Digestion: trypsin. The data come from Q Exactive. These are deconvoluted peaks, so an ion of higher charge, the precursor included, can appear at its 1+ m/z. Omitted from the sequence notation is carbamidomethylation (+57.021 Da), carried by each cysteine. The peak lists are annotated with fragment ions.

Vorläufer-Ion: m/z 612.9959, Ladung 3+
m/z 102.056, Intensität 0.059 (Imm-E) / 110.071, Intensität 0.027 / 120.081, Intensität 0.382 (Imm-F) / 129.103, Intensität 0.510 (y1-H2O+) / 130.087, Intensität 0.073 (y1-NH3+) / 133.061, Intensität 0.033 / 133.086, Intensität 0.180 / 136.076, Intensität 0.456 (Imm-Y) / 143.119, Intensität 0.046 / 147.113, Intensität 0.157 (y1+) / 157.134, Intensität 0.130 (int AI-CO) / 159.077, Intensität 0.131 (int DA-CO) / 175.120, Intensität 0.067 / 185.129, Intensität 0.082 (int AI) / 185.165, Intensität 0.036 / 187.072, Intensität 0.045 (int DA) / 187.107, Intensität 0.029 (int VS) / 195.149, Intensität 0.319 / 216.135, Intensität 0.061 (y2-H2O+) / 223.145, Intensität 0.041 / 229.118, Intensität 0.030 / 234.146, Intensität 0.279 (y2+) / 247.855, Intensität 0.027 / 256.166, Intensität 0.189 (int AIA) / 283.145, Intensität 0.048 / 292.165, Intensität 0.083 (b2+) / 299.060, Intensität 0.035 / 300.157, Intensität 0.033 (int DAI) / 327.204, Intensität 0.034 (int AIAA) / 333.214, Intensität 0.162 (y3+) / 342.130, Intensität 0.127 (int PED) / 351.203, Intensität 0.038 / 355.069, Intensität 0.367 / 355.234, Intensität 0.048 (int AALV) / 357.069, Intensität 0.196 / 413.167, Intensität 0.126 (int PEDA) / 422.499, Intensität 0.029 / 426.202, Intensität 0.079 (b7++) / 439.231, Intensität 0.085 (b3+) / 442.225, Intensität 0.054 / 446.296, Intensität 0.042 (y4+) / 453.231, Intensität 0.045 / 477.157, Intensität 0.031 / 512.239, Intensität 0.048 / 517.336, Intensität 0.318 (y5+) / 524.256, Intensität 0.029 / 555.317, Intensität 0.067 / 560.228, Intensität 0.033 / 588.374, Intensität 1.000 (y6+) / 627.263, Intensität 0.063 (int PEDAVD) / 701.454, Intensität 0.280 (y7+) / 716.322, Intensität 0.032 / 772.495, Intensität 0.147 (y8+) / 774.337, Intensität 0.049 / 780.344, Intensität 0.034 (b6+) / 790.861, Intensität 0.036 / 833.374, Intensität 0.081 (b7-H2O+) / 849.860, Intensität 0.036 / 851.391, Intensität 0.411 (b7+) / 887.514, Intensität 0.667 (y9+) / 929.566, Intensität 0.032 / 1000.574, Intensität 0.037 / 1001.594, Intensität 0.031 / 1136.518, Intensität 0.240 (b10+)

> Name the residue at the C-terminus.
K, that is, lysine.

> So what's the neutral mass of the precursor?
1835.966 Da, calculated as (m/z − 1.00728) × 3.

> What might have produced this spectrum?
YKFPEDAVDAIAALVSK
Probability correct: 0.99

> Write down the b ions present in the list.
b2, b3, b6, b7 and b10.